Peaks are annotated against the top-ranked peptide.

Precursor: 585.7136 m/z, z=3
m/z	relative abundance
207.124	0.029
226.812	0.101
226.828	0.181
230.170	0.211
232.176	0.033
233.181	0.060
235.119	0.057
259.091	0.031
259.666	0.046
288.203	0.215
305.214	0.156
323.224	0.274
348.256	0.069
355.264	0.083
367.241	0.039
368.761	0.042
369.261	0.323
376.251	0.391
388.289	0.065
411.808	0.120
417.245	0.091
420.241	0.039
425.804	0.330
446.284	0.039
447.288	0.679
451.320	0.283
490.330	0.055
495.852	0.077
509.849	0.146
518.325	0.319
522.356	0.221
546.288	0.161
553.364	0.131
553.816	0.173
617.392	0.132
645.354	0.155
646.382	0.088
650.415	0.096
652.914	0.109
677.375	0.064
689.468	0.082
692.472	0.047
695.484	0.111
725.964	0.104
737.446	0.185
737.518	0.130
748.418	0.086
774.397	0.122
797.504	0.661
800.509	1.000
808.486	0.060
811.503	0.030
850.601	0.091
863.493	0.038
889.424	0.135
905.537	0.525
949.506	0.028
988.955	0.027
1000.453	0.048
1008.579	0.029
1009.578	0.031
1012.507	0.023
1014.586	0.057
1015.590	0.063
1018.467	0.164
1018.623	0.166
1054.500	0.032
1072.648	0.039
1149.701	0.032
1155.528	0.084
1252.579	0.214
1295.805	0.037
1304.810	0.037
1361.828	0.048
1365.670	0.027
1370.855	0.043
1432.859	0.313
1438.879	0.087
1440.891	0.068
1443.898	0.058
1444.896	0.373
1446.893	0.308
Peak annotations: y1+ = 451.320; y2+ = 522.356; y3+ = 650.415; y4+ = 737.446; y5+ = 808.486; y6+ = 905.537; y7+ = 1018.623; b1+ = 737.518; b1++ = 369.261; b2+ = 850.601; b2++ = 425.804; b4++ = 509.849; b5++ = 553.364; b6++ = 617.392; b7+ = 1304.810; b7++ = 652.914; cleaved tag = 305.214
Ranking:
1) [TMTpro]-K[TMTpro]LPASQAK[TMTpro], 99%
Elemental formula: C61[13C]21H142N14[15N]6O20 | Theoretical neutral mass: 1754.1236 Da | Precursor error: -2.6 ppm | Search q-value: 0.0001 | Species: Bdellovibrio bacteriovorus | Neutral mass: 1754.119 Da | Stretches of unproven order: none

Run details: Sampled organism(s): Bdellovibrio bacteriovorus HD100. Sample conditions: strain: HD100 and K-12 MG1655; material: cell pellet; genotype: wild type; medium: Ca/HEPES buffer. Digestion of the proteins employed trypsin. For these measurements the instrument was Orbitrap Fusion Lumos.